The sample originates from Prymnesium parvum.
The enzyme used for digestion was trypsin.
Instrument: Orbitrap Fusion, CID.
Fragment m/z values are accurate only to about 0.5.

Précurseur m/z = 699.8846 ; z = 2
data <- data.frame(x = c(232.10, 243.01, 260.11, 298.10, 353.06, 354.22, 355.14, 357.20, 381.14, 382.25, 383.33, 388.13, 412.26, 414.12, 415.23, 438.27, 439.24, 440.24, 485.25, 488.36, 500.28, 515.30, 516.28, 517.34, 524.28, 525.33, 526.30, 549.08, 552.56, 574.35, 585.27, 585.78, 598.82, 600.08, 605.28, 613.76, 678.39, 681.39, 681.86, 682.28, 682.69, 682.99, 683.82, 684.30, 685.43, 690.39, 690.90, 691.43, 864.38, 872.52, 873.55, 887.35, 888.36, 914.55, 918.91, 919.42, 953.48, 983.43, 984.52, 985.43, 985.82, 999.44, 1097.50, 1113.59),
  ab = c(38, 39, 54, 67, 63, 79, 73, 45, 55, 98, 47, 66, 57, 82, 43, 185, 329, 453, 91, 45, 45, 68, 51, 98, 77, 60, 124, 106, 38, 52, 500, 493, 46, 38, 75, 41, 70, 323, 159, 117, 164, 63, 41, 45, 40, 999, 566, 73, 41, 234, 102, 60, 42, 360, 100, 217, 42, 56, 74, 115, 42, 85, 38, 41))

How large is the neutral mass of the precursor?
In daltons, 1397.755, from (m/z − 1.00728) × 2.

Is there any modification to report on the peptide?
No modifications to list.

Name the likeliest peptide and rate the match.
TALQAPTNSGLLGR - probable

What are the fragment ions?
690.39 parent-H2O²⁺, 585.27 y6-NH3, 440.24 y4-H2O, 914.55 y9, 985.43 y10, 485.25 b5, 414.12 b4, 515.30 y5, 1113.59 y11, 613.76 y12²⁺, 232.10 y2

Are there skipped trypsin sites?
There are none.

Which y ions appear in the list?
y2, y5, y9, y10, y11 and y12.